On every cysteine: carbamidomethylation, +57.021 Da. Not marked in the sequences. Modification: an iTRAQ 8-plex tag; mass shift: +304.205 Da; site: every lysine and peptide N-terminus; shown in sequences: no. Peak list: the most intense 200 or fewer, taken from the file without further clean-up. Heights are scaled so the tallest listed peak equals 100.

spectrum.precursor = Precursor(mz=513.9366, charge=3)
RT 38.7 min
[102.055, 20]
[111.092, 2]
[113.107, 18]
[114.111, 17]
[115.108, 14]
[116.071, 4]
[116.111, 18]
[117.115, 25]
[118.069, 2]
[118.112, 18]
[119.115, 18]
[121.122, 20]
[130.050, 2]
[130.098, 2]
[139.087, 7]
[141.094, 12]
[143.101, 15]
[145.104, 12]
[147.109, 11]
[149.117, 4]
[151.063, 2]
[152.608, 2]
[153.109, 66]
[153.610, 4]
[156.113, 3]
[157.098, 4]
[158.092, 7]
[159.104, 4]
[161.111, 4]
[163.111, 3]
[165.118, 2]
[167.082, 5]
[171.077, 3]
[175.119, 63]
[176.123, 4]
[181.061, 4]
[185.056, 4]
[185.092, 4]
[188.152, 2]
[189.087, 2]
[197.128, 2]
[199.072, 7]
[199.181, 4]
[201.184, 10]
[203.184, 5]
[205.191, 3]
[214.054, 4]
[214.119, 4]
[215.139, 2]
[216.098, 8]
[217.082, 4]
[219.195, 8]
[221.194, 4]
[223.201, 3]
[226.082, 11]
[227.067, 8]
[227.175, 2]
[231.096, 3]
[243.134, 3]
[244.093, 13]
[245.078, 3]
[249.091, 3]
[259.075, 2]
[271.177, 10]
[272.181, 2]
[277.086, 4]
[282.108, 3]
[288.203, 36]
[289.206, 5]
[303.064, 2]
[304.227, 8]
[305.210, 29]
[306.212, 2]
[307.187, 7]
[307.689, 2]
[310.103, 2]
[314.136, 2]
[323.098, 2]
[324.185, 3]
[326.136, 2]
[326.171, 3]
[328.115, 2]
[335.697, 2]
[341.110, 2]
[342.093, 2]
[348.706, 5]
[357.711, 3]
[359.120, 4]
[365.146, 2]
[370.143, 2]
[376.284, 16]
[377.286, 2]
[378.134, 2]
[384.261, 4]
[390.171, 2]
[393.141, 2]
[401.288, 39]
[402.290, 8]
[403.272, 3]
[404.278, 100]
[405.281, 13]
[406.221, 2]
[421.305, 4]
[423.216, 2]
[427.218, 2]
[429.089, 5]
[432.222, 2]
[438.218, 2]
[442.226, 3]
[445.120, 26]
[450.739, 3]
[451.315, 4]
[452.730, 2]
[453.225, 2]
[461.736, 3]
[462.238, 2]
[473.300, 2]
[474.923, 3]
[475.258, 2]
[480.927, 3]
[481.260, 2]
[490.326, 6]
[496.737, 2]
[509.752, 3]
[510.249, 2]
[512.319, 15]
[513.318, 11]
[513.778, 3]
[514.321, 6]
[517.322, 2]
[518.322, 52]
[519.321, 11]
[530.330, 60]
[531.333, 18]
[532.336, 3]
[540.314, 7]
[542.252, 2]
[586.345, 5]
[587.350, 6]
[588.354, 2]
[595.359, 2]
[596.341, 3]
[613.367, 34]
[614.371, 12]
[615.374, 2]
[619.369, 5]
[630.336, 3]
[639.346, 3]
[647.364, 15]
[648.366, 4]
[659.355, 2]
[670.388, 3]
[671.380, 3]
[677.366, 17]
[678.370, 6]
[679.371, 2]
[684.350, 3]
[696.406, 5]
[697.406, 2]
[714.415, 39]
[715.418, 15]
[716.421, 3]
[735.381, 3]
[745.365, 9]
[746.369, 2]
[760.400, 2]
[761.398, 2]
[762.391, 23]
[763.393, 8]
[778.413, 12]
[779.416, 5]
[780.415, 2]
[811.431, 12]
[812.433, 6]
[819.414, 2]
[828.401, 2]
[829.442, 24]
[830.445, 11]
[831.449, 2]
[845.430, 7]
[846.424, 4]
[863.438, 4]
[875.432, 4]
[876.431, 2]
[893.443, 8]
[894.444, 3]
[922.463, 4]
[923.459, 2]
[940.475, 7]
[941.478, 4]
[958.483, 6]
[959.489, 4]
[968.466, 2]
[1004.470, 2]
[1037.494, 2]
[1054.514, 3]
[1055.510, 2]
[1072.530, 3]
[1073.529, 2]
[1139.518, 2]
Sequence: VNEDTM[Oxidation]ELIR
Est. probability: 0.99
Mods: oxidation on M6; Calculated monoisotopic mass: 1538.7917 Da; Precursor error: -2.4 ppm; Matched intensity: 69%; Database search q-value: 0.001; Neutral mass: 1538.788 Da; Order not fixed by the main ion series: none
Peak assignments: b(1) (404.278), y(1) (175.119), y(4) (530.330), b(2) (518.322), y(3) (401.288), y(6)-CH4SO (714.415), y(2) (288.203), y(5)-CH4SO (613.367), cleaved tag (305.210), reporter (117.115), y(7)-CH4SO (829.442), b(4) (762.391), reporter (121.122), imm E (102.055), reporter (118.112), reporter (119.115), reporter (116.111), y(4) isotope (531.333), reporter (113.107), reporter (114.111), y(5) (677.366), a(1) (376.284), y(6)-CH4SO isotope (715.418), y(4)-H2O (512.319), b(3) (647.364), reporter (115.108), b(1) isotope (405.281), int(NE) (244.093), y(5)-CH4SO isotope (614.371), y(6) (778.413), int(NE-H2O) (226.082), b(2) isotope (519.321), y(7)-CH4SO isotope (830.445), y(2)-NH3 (271.177), b(4)-NH3 (745.365), y(3) isotope (402.290), b(4) isotope (763.393), int(ED-H2O) (227.067), int(NE-CO) (216.098), y(7) (893.443), b(5)-H2O (845.430), y(1)-NH3 (158.092), int(DT-H2O) (199.072), a(2) (490.326), y(8)-CH4SO (958.483), y(5) isotope (678.370), y(6) isotope (779.416), y(2) isotope (289.206), a(3) (619.369), int(NED) (359.120), b(3) isotope (648.366), int(DT) (217.082), b(5) (863.438), y(3)-NH3 (384.261), int(M[Oxidation]E) (277.086), y(1) isotope (176.123), y(7)-H2O (875.432), b(5)-H2O isotope (846.424), int(LI-CO) (199.181), y(8)-CH4SO isotope (959.489), y(6)-CH4SO 2nd isotope (716.421), int(TM[Oxidation]) (249.091), y(9)-CH4SO (1072.530), y(7) isotope (894.444), int(EL) (243.134), int(ED) (245.078), y(4) 2nd isotope (532.336), b(3)-NH3 (630.336), int(EL-CO) (215.139), y(7)-CH4SO 2nd isotope (831.449), cleaved tag isotope (306.212), b(4)-NH3 isotope (746.369), b(7) (1139.518), y(7)-H2O 2+ (438.218), y(7)-H2O isotope (876.431), y(8)-H2O (1004.470), int(TM[Oxidation]E) (378.134), y(5) 2nd isotope (679.371), y(9)-CH4SO isotope (1073.529), y(5)-CH4SO 2nd isotope (615.374), a(1) isotope (377.286), int(M[Oxidation]E-H2O) (259.075), int(M[Oxidation]EL) (390.171), int(DT-CO) (189.087), y(5)-H2O (659.355), y(6) 2nd isotope (780.415), y(6)-H2O (760.400), y(6)-H2O isotope (761.398), int(LI) (227.175), int(NED-H2O) (341.110), y(2)-NH3 isotope (272.181)

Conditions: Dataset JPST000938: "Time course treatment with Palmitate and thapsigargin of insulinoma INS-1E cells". The sample derives from Rattus rattus. Conditions of this sample: material: INS-1E insulinoma cells; strain: INS-1E. The proteins underwent trypsin digestion. Data were collected with HCD fragmentation on LTQ Orbitrap Velos.